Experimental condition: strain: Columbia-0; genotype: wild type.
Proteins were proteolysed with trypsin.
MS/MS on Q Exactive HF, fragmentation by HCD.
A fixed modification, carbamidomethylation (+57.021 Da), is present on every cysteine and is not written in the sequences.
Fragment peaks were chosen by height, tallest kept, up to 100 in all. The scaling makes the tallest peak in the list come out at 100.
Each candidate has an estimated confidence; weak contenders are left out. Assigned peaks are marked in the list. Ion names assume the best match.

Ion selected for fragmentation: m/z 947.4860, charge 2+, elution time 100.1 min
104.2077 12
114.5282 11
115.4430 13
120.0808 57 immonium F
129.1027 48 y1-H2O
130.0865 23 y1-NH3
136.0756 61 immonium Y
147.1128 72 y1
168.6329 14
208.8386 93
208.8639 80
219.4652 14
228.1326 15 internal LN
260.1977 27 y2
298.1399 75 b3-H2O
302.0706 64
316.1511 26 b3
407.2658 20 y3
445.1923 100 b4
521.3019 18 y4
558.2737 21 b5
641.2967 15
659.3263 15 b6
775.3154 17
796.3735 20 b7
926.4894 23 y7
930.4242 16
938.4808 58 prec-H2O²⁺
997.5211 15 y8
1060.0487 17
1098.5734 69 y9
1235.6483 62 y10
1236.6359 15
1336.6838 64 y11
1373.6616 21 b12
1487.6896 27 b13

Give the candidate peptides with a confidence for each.
DSLEITHTAEYLNFLK (confidence 99%)